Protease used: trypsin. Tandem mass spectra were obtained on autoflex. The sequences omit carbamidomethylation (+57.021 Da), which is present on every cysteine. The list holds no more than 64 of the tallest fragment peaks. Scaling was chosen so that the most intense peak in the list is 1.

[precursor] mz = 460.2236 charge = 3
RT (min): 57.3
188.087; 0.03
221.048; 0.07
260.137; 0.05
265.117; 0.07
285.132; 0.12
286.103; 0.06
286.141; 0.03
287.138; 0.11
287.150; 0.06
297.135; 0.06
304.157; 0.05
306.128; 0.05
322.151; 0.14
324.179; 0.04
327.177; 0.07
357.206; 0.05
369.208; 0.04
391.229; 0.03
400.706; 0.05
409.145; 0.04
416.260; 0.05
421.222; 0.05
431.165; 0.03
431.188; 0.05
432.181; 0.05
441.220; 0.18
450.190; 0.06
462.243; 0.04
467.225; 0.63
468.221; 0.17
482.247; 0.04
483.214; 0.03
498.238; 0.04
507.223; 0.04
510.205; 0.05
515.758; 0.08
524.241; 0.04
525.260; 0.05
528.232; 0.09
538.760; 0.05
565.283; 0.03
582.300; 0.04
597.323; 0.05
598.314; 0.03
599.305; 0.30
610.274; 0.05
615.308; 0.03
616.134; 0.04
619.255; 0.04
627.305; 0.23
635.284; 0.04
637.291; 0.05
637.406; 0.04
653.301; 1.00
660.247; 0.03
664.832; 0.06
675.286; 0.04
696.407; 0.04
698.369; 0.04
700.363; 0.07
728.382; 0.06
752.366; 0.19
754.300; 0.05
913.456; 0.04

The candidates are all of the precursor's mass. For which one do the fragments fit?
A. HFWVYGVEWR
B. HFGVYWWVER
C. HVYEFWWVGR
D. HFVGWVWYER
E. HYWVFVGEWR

Final answer: D, HFVGWVWYER. Count of matched b and y ions: 1 for A, 3 for B, 0 for C, 8 for D and 0 for E.

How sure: 99%
Marked peaks: {"304.16": "y(2)", "467.23": "y(3)", "653.30": "y(4)", "752.37": "y(5)", "498.24": "y(7)(2+)", "285.13": "b(2)", "441.22": "b(4)", "627.31": "b(5)", "287.14": "y(2)-NH3", "450.19": "y(3)-NH3", "635.28": "y(4)-H2O", "538.76": "y(8)-H2O(2+)", "599.31": "a(5)"}